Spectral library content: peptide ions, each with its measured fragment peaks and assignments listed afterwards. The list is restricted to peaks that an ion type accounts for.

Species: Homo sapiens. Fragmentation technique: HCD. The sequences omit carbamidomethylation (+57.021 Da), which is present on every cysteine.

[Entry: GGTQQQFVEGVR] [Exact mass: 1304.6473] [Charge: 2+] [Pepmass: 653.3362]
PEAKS
175.1203; 365 "y1"
198.0889; 221 "b3-H2O"
212.1044; 202 "int. TQ-H2O"
216.0998; 130 "b3"
230.1152; 165 "int. TQ"
257.1264; 99 "int. QQ"
326.1482; 405 "b4-H2O"
331.2110; 575 "y3"
344.1577; 111 "b4"
454.2066; 85 "b5-H2O"
455.1925; 105 "b5-NH3"
460.2546; 588 "y4"
472.2159; 106 "b5"
536.7844; 202 "y9-H2O²⁺"
559.3245; 546 "y5"
583.2551; 75 "b6-NH3"
587.3098; 124 "y10-H2O²⁺"
644.3319; 86 "parent-H2O²⁺"
644.8282; 86 "parent-NH3²⁺"
706.3930; 966 "y6"
816.4431; 87 "y7-H2O"
817.4304; 219 "y7-NH3"
834.4523; 981 "y7"
944.5019; 65 "y8-H2O"
945.4905; 249 "y8-NH3"
962.5119; 999 "y8"
1073.5461; 175 "y9-NH3"
1090.5786; 106 "y9"
$$$$
Certainty: 0.99

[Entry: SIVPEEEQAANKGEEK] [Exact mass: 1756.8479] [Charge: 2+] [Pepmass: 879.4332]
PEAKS
129.1025; 27 "y1-H2O"
147.1126; 21 "y1"
173.1283; 244 "a2"
201.1233; 438 "b2"
227.1016; 52 "int. PE"
276.1554; 77 "y2"
300.1923; 86 "b3"
356.1457; 72 "int. PEE"
462.2193; 73 "y4"
485.1859; 60 "int. PEEE"
590.3152; 36 "y5"
616.7926; 22 "y11²⁺"
617.2887; 24 "y11²⁺ M+1"
704.3531; 27 "y6"
720.8308; 30 "y13-H2O²⁺"
721.3299; 97 "y13-NH3²⁺"
729.8375; 999 "y13²⁺"
775.3951; 37 "y7"
779.3779; 204 "y14²⁺"
846.4333; 68 "y8"
957.4546; 38 "y9-NH3"
974.4886; 32 "y9"
1103.5244; 57 "y10"
1232.5748; 76 "y11"
1458.6688; 417 "y13"
$$$$
Certainty: 0.99

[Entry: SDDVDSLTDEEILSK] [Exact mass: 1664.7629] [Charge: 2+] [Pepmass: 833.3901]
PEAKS
129.1026; 36 "y1-H2O"
147.1130; 49 "y1"
175.0716; 72 "a2"
187.1078; 169 "int. DV-CO"
203.0665; 234 "b2"
215.1027; 65 "int. DV"
231.0612; 33 "int. DD"
234.1447; 170 "y2"
300.0829; 61 "b3-H2O"
318.0933; 999 "b3"
330.1298; 92 "int. DDV"
347.2290; 216 "y3"
374.1210; 54 "int. DEE"
389.1662; 174 "a4"
399.1517; 44 "b4-H2O"
417.1588; 118 "b4"
460.3130; 103 "y4"
475.1680; 64 "int. TDEE"
514.1795; 40 "b5-H2O"
532.1875; 87 "b5"
589.3571; 65 "y5"
619.2219; 63 "b6"
718.3965; 85 "y6"
934.4736; 523 "y8"
1047.5574; 199 "y9"
1116.5854; 36 "y10-H2O"
1134.5896; 320 "y10"
1231.5970; 67 "y11-H2O"
1249.6171; 575 "y11"
1348.6868; 43 "y12"
$$$$
Certainty: 0.99

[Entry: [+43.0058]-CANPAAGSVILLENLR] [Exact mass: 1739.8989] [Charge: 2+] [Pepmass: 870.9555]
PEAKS
169.0971; 140 "int. PA"
176.0481; 116 "a1"
204.0434; 420 "b1"
213.1590; 164 "int. VI"
228.1335; 116 "int. NL"
240.1344; 126 "int. PAA"
275.0808; 140 "b2"
315.1657; 133 "int. AGSV"
389.1232; 389 "b3"
557.2167; 115 "b5"
644.3730; 145 "y5"
676.9033; 142 "y13²⁺"
677.4019; 154 "y13²⁺ M+1"
757.4529; 352 "y6"
1113.6600; 999 "y10"
1184.6892; 495 "y11"
1255.7247; 132 "y12"
1352.7888; 984 "y13"
$$$$
Certainty: 0.99

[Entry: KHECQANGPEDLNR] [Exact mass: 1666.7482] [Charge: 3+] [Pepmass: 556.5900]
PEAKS
110.0709; 241 "imm(H)"
127.0865; 153 "int. GP-CO"
155.0814; 220 "int. GP"
175.1187; 549 "y1"
243.1082; 244 "int. ANG"
266.1612; 152 "b2"
267.1091; 155 "int. HE"
272.1354; 151 "y2-NH3"
289.1620; 192 "y2"
363.1807; 162 "y6-H2O²⁺"
369.1555; 149 "b6-NH3²⁺"
372.1869; 641 "y6²⁺"
377.1935; 243 "b3-H2O"
395.2048; 154 "b3"
402.2448; 756 "y3"
517.2715; 999 "y4"
628.3040; 629 "y5-H2O"
646.3139; 906 "y5"
683.2889; 166 "b5"
743.3675; 887 "y6"
754.3275; 191 "b6"
800.3882; 603 "y7"
868.3722; 137 "b7"
897.4036; 215 "y8-NH3"
914.4286; 370 "y8"
925.3955; 131 "b8"
$$$$
Certainty: 0.99